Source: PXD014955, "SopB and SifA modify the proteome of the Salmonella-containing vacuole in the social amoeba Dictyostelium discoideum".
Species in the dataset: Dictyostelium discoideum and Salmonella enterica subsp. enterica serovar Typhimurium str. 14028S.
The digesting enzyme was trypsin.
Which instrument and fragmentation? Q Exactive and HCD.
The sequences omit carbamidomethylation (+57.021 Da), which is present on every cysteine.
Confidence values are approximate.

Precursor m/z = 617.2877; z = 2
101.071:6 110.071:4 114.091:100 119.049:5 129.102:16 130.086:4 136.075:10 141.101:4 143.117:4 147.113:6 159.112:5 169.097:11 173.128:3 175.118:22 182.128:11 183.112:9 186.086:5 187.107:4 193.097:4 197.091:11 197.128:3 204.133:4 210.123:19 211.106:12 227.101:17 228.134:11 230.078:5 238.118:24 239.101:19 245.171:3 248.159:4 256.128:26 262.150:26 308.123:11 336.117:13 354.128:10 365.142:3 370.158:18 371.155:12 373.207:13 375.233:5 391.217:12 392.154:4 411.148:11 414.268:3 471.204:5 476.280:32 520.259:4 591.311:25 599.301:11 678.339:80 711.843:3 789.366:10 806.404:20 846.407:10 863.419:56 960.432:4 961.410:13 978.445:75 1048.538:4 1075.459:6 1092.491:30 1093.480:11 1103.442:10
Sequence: (ac)-VNDGQSDTISR [very low]
Peak identities: 175.118 (y1); 262.150 (y2); 375.233 (y3); 476.280 (y4); 591.311 (y5); 678.339 (y6); 806.404 (y7); 863.419 (y8); 978.445 (y9); 1092.491 (y10); 256.128 (b2); 371.155 (b3); 789.366 (y7-17); 960.432 (y9-18); 961.410 (y9-17); 1075.459 (y10-17); 238.118 (b2-18); 239.101 (b2-17); 354.128 (b3-17); 411.148 (b4-17); 114.091 (a1); 228.134 (a2); 186.086 (internal GQ); 230.078 (internal ND); 101.071 (imm(Q))